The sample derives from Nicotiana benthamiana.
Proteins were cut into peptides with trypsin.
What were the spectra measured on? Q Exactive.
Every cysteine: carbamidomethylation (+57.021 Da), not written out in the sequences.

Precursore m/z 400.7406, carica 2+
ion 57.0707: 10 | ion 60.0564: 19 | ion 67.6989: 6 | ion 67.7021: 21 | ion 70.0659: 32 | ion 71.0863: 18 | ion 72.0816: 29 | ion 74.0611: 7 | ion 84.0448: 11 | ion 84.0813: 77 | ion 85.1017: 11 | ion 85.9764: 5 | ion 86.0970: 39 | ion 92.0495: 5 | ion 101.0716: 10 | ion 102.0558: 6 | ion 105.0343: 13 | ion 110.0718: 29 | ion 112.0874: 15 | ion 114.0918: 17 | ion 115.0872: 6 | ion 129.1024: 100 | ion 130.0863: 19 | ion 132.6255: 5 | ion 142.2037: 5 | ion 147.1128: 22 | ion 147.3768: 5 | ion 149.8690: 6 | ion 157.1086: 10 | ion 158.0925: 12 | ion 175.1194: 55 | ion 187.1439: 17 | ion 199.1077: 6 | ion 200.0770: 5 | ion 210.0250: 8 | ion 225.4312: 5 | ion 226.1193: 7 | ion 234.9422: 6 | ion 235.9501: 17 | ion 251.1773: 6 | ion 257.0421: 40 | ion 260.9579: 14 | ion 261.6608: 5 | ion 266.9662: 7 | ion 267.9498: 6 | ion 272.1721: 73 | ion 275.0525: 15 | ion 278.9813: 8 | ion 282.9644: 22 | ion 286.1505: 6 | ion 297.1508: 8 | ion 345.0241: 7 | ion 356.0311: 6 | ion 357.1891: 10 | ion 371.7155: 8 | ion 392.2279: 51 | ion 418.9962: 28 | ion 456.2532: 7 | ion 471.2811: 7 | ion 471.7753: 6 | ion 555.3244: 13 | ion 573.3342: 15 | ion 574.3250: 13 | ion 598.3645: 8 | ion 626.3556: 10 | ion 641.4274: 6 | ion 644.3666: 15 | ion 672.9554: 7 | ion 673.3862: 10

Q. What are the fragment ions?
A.
72.0816  imm V
84.0448  imm E-H2O
102.0558  imm E
112.0874  imm R-NH3
157.1086  y1-H2O
158.0925  y1-NH3
175.1194  y1
357.1891  b3
392.2279  precursor-NH3^2+
456.2532  b4
555.3244  b5
573.3342  y5
598.3645  a6
626.3556  b6
644.3666  y6

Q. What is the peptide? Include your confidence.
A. RAEVVAR
Probability correct: 95%